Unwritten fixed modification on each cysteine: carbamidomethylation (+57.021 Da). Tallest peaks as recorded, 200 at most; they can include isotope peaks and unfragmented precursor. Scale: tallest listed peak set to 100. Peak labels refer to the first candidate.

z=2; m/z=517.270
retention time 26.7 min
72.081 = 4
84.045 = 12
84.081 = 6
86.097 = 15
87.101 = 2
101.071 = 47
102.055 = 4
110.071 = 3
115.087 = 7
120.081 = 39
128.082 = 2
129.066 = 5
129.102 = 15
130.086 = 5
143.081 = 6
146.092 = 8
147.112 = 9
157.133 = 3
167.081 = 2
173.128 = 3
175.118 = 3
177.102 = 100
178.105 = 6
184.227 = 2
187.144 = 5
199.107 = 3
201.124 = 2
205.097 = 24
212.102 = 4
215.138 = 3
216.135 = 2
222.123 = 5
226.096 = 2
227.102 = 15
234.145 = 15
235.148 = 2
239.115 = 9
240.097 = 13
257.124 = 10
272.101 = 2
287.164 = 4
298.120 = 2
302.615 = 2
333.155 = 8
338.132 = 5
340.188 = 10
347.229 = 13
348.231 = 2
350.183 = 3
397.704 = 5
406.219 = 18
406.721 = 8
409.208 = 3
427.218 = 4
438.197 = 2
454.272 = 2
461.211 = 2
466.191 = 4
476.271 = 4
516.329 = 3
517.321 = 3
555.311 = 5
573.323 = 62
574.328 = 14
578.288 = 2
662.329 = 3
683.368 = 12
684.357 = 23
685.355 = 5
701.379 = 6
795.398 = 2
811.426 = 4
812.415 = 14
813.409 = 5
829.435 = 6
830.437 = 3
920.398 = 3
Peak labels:
  147.112 y1 +K
  234.145 y2 +S
  347.229 y3 +L
  476.271 y4 +E
  573.323 y5 +P
  287.164 y5²⁺
  701.379 y6 +Q
  829.435 y7 +Q
  205.097 b2 +GF
  333.155 b3 +Q
  461.211 b4 +Q
  129.102 y1-H2O
  130.086 y1-NH3
  216.135 y2-H2O
  555.311 y5-H2O
  683.368 y6-H2O
  684.357 y6-NH3
  811.426 y7-H2O
  812.415 y7-NH3
  406.219 y7-H2O²⁺
  177.102 a2
  173.128 internal-LS-CO
  199.107 internal-PE-CO
  201.124 internal-LS
  227.102 internal-PE
  257.124 internal-QQ
  340.188 internal-PEL
  427.218 internal-PELS
  84.045 immonium E-H2O
  84.081 immonium K-NH3
  86.097 immonium L/I
  101.071 immonium Q
  102.055 immonium E
  120.081 immonium F
  87.101 immonium L/I+i
  178.105 a2+i
  235.148 y2+i
  348.231 y3+i
  406.721 y7-H2O²⁺+i
  574.328 y5+i
  685.355 y6-NH3+i
  830.437 y7+i
Suggested sequence: GFQQPELSK
Conf.: 0.99
Cleavages seen: 7 of 8; Source protein: Sphingolipid long chain base-responsive protein LSP1 (ASPBRDRAFT_25232, A0A1L9V0Y8); Protein's organism: Aspergillus brasiliensis; Measured neutral mass: 1032.525 Da

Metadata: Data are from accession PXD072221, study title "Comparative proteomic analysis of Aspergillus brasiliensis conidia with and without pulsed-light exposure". The sample comes from Aspergillus brasiliensis CBS 101740. Protein cleavage by trypsin. The data come from Q Exactive HF.